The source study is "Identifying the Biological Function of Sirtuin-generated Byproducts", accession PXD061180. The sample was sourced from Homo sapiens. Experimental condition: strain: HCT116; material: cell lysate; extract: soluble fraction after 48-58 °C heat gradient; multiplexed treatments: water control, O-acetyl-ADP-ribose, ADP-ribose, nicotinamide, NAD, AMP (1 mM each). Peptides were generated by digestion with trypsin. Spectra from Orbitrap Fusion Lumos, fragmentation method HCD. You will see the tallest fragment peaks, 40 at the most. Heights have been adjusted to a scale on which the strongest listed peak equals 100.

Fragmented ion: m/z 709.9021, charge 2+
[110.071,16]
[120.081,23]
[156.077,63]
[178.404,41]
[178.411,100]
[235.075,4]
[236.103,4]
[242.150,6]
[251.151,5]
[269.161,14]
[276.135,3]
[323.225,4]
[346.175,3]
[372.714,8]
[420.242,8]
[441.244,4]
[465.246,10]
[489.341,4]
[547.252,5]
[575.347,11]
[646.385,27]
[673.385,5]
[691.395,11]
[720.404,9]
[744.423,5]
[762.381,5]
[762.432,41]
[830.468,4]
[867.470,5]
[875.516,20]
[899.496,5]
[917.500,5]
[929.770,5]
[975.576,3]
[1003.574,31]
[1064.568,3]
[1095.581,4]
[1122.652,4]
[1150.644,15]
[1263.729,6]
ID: [TMTpro]-DIGTAIQFLH, probability 99%
Modifications: a TMTpro tag on the N-terminus; Formula: C59[13C]7H104N14[15N]2O18; Matched intensity: 51%; Bond coverage: 7 of 9; Protein: MAP kinase-activated protein kinase 3 (MAPKAPK3, Q16644); Position in protein: 149-158; Neutral mass: 1417.790 Da; Peptide ends: one end was not made by the enzyme; Order not shown by the fragments: I2-T4
Explained peaks:
110.07 → Imm-H
120.08 → Imm-F
156.08 → y1
242.15 → int IQ
251.15 → y2-H2O
269.16 → y2
276.14 → int QF
420.24 → b1
673.39 → b4-H2O
691.40 → b4
744.42 → b5-H2O
762.43 → b5
875.52 → b6
975.58 → a7
1003.57 → b7
1122.65 → a8
1150.64 → b8
1263.73 → b9